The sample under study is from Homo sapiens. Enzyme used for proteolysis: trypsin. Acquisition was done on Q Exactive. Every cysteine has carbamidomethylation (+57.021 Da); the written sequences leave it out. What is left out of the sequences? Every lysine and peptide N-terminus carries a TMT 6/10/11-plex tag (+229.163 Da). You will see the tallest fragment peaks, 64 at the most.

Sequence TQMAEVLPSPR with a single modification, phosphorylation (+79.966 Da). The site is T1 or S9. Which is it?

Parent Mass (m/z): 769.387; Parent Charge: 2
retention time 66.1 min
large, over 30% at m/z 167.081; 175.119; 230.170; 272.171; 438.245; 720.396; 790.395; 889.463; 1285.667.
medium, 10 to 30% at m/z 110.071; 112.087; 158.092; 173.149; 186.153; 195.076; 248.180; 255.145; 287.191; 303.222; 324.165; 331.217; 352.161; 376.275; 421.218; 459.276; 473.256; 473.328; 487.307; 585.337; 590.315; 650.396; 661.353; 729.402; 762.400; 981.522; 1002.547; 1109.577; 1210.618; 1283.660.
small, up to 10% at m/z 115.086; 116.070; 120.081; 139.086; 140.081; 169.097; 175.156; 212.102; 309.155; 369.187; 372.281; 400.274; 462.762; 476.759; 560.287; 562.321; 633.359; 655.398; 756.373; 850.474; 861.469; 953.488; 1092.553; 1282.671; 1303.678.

Site assignment: S9 (TQMAEVLPS[+79.9663]PR). S9, not T1, is consistent with b4 at 661.353, b5 at 790.395 and b6 at 889.463.

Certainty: 99%
Annotated peaks:
y1: 175.119
y2: 272.171
b1: 331.217
b2: 459.276
b3: 590.315
b4: 661.353
b5: 790.395
b6: 889.463
b7: 1002.547
y1-NH3: 158.092
y2-NH3: 255.145
y4-H3PO4: 438.245
y6-H3PO4: 650.396
y8-H3PO4: 850.474
y9-H3PO4: 981.522
y10-H3PO4: 1109.577
a1: 303.222
a3: 562.321
a4: 633.359
a5: 762.400
a6: 861.469
precursor-H3PO4 2+: 720.396
imm. R-NH3: 112.087
intact tag: 230.170